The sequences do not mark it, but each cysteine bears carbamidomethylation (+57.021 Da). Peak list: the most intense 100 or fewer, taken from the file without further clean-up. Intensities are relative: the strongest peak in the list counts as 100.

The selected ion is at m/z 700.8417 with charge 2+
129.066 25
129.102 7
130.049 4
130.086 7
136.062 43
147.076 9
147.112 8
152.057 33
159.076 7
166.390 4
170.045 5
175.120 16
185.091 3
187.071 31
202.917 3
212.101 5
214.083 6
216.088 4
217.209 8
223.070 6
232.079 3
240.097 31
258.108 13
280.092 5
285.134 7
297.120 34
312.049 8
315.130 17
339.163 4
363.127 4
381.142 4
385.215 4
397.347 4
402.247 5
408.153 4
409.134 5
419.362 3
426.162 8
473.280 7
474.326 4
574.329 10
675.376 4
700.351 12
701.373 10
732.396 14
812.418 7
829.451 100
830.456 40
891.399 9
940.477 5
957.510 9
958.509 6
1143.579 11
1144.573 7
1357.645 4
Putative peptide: EQGEQPGTTAQVR, probability 0.99
Monoisotopic mass: 1399.6692 Da; Intensity explained: 59%; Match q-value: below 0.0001; Protein match: guanosine-3',5'-bis(diphosphate) 3'-diphosphatase (spoT, B4EZA4); Residues the ladder does not order: E1-Q2, Q11-V12
Marked peaks: 159.08 [int. GT]; 175.12 [y1]; 187.07 [int. GE]; 240.10 [b2-H2O]; 258.11 [b2]; 297.12 [b3-H2O]; 315.13 [b3]; 385.22 [y3-NH3]; 402.25 [y3]; 426.16 [b4-H2O]; 473.28 [y4]; 574.33 [y5]; 675.38 [y6]; 732.40 [y7]; 812.42 [y8-NH3]; 829.45 [y8]; 830.46 [y8 13C]; 940.48 [y9-NH3]; 957.51 [y9]; 958.51 [y9 13C]; 1143.58 [y11]; 1144.57 [y11 13C]

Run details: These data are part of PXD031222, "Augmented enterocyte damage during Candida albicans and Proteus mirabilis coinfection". Organisms in this study: Candida albicans and Proteus mirabilis HI4320. Experimental condition: strain: HI4320; medium: KBM cell culture medium; treatment: none (unconditioned medium); time: 5 h. Proteins were cut into peptides with trypsin. Spectra from Q Exactive HF.